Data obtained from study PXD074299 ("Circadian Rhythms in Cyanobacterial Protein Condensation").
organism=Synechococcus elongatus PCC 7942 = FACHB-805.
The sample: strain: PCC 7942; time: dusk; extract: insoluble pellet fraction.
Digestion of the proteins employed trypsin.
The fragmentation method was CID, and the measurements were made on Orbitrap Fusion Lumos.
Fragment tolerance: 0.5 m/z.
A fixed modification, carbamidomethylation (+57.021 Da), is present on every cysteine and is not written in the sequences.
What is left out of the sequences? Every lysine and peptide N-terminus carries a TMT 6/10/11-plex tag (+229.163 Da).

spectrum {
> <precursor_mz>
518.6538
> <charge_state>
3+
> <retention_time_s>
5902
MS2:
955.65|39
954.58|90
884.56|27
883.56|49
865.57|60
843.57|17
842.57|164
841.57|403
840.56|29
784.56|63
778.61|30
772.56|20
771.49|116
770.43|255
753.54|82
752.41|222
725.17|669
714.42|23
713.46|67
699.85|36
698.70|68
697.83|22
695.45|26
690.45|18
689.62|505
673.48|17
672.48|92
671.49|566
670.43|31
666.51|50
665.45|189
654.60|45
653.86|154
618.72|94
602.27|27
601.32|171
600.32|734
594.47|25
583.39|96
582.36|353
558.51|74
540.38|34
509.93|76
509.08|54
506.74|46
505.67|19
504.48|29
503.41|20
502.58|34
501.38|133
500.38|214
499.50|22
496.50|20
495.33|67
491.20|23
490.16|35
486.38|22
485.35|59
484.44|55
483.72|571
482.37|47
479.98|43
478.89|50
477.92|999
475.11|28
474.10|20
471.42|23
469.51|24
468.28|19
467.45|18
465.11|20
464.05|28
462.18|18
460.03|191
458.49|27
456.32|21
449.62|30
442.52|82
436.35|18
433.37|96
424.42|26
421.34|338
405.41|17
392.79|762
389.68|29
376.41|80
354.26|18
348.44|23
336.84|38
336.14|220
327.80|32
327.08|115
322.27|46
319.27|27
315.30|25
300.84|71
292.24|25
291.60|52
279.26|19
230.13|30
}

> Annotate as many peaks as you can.
b7^2 at 477.92, b5^2 at 392.79, y7 at 600.32, b13^2 at 725.17, b4 at 671.49, b12^2 at 689.62, b6 at 841.57, b6^2 at 421.34, y9 at 770.43, y9-H2O at 752.41, y7 M+1 at 601.32, b6 M+1 at 842.57, b11^2 at 653.86, y9 M+1 at 771.49, b10^2 at 618.72, b4 M+1 at 672.48, b7 at 954.58, y9-H2O M+1 at 753.54, y8 at 713.46, b5 at 784.56, y10 at 883.56, b7 M+1 at 955.65, y10 M+1 at 884.56, y4 at 319.27, a1 at 315.30, b2 at 471.42, y8 M+1 at 714.42

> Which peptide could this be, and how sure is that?
LQSLLGLPAIAAAS
Estimated probability: 0.99

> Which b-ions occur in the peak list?
b2, b4, b5, b6, b7, b10, b11, b12 and b13.

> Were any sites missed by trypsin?
Count: 0.

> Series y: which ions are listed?
y4, y7, y8, y9 and y10.

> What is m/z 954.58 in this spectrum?
m/z 954.58 is due to b7, that is, the first 7 residues (LQSLLGL), charge 1+.